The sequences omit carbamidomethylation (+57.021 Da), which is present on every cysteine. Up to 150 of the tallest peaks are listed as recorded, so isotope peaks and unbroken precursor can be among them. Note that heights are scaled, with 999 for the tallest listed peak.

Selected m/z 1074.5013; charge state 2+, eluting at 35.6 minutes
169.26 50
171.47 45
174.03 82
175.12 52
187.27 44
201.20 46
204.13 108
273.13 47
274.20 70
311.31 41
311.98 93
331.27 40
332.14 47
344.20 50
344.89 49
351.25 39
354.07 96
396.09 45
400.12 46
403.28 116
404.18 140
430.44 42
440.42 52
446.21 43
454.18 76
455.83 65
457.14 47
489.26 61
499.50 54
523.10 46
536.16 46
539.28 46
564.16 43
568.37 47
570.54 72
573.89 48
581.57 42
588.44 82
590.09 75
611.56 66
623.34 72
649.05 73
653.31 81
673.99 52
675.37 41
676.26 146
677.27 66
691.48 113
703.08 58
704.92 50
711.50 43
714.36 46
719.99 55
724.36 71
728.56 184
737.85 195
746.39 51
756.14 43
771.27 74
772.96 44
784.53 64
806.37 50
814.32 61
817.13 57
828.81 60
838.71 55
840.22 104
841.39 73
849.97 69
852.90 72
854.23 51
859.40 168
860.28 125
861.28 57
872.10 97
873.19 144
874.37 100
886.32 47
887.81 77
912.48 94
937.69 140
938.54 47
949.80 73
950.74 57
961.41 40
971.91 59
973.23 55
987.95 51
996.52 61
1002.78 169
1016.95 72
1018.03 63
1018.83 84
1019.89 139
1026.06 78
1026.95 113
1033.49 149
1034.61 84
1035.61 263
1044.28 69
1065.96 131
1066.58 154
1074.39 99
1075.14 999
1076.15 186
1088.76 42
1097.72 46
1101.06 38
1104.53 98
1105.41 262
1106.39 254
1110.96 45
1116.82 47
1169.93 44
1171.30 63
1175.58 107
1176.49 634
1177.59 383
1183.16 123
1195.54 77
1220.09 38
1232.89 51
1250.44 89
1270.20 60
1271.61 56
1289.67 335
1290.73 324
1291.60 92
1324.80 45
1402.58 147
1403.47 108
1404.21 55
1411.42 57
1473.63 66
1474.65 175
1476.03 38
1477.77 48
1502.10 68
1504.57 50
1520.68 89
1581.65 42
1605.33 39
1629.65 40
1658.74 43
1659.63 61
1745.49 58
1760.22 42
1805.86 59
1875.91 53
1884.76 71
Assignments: no ion series assigned
Best match: no peptide assigned
Observed mass: 2146.988 Da

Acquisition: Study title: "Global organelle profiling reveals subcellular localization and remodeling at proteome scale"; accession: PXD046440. Organisms in this study: Homo sapiens and Human coronavirus OC43. Sample details: strain: HEK293; material: cells. Proteolytic enzyme: trypsin. Setup: Orbitrap Fusion Lumos, HCD. Fragment tolerance: 0.5 m/z.